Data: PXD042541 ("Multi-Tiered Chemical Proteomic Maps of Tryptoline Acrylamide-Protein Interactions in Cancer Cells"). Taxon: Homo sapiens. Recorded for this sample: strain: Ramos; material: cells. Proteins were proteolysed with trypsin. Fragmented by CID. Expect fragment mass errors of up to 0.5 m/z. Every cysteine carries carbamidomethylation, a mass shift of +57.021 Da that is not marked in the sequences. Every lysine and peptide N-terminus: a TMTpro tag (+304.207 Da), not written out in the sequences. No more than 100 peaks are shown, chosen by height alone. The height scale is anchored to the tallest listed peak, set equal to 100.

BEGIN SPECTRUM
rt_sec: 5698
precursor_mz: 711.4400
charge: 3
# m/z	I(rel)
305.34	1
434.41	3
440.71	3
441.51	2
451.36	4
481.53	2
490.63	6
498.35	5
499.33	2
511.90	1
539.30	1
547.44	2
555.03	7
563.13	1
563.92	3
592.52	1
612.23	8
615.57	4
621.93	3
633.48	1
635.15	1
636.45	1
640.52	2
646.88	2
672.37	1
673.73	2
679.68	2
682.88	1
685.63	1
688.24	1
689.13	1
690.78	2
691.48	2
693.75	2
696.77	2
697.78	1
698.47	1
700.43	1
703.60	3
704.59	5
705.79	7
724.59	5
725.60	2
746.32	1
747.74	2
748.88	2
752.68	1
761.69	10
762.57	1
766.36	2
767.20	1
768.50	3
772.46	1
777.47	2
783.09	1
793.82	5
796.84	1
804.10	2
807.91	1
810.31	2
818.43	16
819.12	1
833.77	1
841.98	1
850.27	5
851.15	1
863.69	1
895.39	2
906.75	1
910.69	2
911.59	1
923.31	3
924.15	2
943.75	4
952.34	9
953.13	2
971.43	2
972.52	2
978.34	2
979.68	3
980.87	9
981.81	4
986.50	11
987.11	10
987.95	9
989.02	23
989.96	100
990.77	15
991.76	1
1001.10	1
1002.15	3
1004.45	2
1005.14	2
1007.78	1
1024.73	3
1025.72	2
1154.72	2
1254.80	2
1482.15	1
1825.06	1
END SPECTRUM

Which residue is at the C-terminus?
The residue is arginine (R).

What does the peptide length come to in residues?
Peptide length = 13 residues.

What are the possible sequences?
ELKENGELLPILR [confident, 99%]

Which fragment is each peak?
[(498.35, "y4"), (724.59, "y6"), (910.69, "y8"), (1024.73, "y9"), (793.82, "y11²⁺"), (850.27, "y12²⁺"), (434.41, "b1"), (547.44, "b2"), (490.63, "b3²⁺"), (555.03, "b4²⁺"), (612.23, "b5²⁺"), (640.52, "b6²⁺"), (761.69, "b8²⁺"), (818.43, "b9²⁺"), (923.31, "b11²⁺"), (705.79, "parent-H2O³⁺"), (499.33, "y4 iso1"), (725.60, "y6 iso1"), (911.59, "y8 iso1"), (1025.72, "y9 iso1")]